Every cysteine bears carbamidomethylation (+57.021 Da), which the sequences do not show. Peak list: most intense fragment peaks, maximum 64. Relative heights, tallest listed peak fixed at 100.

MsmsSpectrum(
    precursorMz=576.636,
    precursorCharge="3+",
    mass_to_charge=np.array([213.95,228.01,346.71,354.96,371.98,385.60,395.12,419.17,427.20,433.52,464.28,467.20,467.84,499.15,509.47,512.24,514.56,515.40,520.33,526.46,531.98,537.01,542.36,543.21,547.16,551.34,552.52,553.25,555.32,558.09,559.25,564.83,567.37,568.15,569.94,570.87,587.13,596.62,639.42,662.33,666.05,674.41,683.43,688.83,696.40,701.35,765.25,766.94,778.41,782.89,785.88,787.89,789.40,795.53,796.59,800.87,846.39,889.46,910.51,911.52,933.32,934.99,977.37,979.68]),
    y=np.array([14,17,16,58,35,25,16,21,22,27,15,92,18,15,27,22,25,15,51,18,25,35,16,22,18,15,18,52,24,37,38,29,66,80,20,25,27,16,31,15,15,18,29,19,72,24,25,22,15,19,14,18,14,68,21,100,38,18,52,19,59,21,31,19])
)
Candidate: KAGAVVIGVSGDSSESHK
Probability: 99%
Elemental formula: C72H122N22O27
Explained intensity: 34%
Bonds covered: 11 of 17
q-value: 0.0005
Species: Ceratopteris richardii
Assignments: 587.13 is y5, 674.41 is y6, 789.40 is y7, 395.12 is y7++, 846.39 is y8, 933.32 is y9, 467.20 is y9++, 701.35 is y14++, 800.87 is y17++, 427.20 is b5, 526.46 is b6, 639.42 is b7, 696.40 is b8, 795.53 is b9, 570.87 is parent-H2O+++, 796.59 is b9 iso1

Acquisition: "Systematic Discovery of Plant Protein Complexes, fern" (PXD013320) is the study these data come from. Source organism: Ceratopteris richardii. Sample details: run type: fraction series; material: frond extract; extract: native extract, size exclusion chromatography. Proteins were digested with trypsin. Acquired on Orbitrap Fusion. Low-resolution MS/MS; allow 0.5 m/z on fragment masses.